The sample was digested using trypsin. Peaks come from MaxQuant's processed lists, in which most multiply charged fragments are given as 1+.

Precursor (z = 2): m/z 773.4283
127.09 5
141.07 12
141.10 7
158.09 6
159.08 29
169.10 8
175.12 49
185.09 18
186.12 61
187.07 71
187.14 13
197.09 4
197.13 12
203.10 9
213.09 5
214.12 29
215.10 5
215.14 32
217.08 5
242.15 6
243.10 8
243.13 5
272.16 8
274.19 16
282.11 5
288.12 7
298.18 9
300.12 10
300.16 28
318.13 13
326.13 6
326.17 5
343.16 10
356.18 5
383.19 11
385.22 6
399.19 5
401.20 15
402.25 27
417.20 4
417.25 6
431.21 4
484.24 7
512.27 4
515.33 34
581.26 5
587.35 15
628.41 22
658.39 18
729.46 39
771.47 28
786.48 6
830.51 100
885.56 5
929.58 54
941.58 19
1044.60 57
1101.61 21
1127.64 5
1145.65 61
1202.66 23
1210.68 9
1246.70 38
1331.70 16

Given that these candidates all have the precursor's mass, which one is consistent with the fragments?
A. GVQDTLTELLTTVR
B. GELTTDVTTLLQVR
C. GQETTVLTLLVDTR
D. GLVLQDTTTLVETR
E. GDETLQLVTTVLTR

It is B, GELTTDVTTLLQVR.

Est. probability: 0.99
Identified fragments:
mz,ion
175.12,y1
274.19,y2
402.25,y3
515.33,y4
628.41,y5
729.46,y6
830.51,y7
929.58,y8
1044.60,y9
1145.65,y10
1246.70,y11
187.07,b2
300.16,b3
401.20,b4
158.09,y1-NH3
385.22,y3-NH3
1127.64,y10-H2O
383.19,b4-H2O
484.24,b5-H2O
159.08,a2
272.16,a3
185.09,int. TT-H2O
187.14,int. LT-CO
197.13,int. LT-H2O
203.10,int. TT
215.10,int. DV
215.14,int. LT
217.08,int. TD
242.15,int. LQ
243.13,int. EL
300.12,int. TTD-H2O
318.13,int. TTD
417.20,int. TTDV
431.21,int. LTTD